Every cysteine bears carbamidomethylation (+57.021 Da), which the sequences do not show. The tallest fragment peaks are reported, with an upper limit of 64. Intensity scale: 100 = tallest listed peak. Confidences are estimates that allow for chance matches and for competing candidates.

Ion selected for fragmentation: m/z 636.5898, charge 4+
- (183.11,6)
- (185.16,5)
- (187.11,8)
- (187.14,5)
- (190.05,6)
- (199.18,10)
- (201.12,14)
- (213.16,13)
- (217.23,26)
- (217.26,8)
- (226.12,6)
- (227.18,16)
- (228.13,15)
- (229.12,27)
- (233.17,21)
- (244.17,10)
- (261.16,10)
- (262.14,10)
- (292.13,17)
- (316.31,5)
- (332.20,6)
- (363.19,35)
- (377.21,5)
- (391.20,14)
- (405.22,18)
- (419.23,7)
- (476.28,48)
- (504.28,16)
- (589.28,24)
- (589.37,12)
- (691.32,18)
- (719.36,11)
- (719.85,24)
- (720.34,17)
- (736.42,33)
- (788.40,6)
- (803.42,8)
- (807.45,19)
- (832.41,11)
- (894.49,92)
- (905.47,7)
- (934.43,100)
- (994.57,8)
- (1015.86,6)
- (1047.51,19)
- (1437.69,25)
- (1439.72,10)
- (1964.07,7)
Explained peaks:
894.49 → y8
476.28 → y4
363.19 → y3
736.42 → y6
1437.69 → b14
807.45 → y7
405.22 → internal-GAYL
292.13 → internal-GAY
504.28 → b5
228.13 → b3
391.20 → b4
589.37 → y5
719.36 → b14++
262.14 → y2
419.23 → internal-SAFI
332.20 → internal-AFI
226.12 → internal-PGA
Peptide: VGAYLPGAHEEVVDIVSAFILTDK
P(correct): 90%
Other candidates: n/a
Elemental formula: C117H183N27O36
Theoretical neutral mass: 2542.3319 Da
Bonds covered: 11 of 23
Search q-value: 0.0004
Protein: Major vault protein (mvp, Q6P3L0)
Position in protein: 205-228
Measured neutral mass: 2542.330 Da
Order not shown by the fragments: V1-A3, P6-D14, I15-V16, D23-K24

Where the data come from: Material from Danio rerio was analysed. Sample details: material: regenerating mandible tissue. Digestion of the proteins employed trypsin. Analysis was carried out on Q Exactive HF. Fragment m/z values are singly charged equivalents where a charge could be assigned, and as recorded otherwise.